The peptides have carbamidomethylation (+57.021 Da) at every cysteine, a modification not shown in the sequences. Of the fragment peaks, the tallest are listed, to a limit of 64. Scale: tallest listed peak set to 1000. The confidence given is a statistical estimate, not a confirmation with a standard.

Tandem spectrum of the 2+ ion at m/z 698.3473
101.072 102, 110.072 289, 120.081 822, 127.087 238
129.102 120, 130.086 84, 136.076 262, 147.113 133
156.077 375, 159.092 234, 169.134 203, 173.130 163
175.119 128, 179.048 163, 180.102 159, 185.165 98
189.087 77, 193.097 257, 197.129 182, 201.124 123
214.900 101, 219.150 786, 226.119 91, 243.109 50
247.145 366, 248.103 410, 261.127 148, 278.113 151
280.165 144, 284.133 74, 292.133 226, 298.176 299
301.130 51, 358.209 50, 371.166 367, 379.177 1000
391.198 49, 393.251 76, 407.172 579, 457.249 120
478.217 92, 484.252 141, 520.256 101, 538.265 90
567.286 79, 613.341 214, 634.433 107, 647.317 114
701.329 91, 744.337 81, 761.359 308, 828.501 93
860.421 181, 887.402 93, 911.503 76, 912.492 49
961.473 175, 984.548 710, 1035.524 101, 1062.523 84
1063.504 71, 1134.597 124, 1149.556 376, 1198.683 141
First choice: VFSTTVNYISQH
Est. probability: 0.99
Mass error: -2.1 ppm | Explained intensity: 38% | Cleavages seen: 10 of 11 | From protein: BH3-interacting domain death agonist (BID, Q8JGM8) | Position in protein: 171-182 | Organism: Gallus gallus | Neutral mass: 1394.680 Da | Specificity: one end was not made by the enzyme
Fragment ions:
156.077 → y1+
284.133 → y2+
371.166 → y3+
484.252 → y4+
647.317 → y5+
761.359 → y6+
860.421 → y7+
961.473 → y8+
1062.523 → y9+
1149.556 → y10+
247.145 → b2+
744.337 → y6-NH3+
219.150 → a2+
391.198 → int. NYI
101.072 → imm Q
110.072 → imm H
120.081 → imm F
136.076 → imm Y

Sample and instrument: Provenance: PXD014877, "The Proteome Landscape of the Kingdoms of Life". Sample conditions: organism: Gallus gallus; fraction: high-pH fraction 7. The digestion used trypsin. The instrument was Q Exactive, and the fragmentation method was HCD.